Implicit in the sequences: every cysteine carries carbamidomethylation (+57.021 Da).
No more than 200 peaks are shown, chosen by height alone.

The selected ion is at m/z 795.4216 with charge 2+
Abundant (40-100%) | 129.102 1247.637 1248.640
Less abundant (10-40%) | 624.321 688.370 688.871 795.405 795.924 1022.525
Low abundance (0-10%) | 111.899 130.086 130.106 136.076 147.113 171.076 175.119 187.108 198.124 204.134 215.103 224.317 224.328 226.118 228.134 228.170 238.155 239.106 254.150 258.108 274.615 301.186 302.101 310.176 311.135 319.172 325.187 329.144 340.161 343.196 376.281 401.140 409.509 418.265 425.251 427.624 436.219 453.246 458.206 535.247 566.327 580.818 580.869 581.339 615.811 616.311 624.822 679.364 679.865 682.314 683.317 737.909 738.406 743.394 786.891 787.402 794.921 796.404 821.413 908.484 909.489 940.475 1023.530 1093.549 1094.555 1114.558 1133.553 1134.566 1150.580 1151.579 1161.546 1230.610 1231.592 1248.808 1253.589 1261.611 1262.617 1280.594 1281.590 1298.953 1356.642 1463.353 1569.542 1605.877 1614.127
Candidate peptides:
#1 DVKPQNIIFSEGSR - firm
Error: +4.9 ppm; Share of listed intensity explained: 54%; Bond coverage: 10 of 13; Measured neutral mass: 1588.829 Da
Matched peaks: y1 175.119, a2 187.108, int. PQ-CO 198.124, b2 215.103, int. PQ 226.118, int. NI 228.134, int. VK 228.170, y3 319.172, b3-H2O 325.187, int. PQN 340.161, b3 343.196, int. PQNI 453.246, y5 535.247, int. PQNII 566.327, y11-NH3^2+ 615.811, y11-NH3^2+ 13C 616.311, y11^2+ 624.321, y11^2+ 13C 624.822, y12-H2O^2+ 679.364, y12-H2O^2+ 13C 679.865, y6 682.314, y6 13C 683.317, y12^2+ 688.370, y12^2+ 13C 688.871, y13^2+ 737.909, y8 908.484, y8 13C 909.489, y9 1022.525, y9 13C 1023.530, y10-NH3 1133.553, y10-NH3 13C 1134.566, y10 1150.580, y10 13C 1151.579, y11-NH3 1230.610, y11 1247.637, y11 13C 1248.640

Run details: The sample: organism: Arabidopsis thaliana; strain: Col-0; material: purified chloroplasts from rosette leaves; time: about 9 weeks after sowing; medium: potting mix, short day (10 h light); extract: PreOmics iST lysis, S-trap tryptic digest. The protease used was trypsin. Fragment spectra were generated by HCD and measured on Q Exactive HF.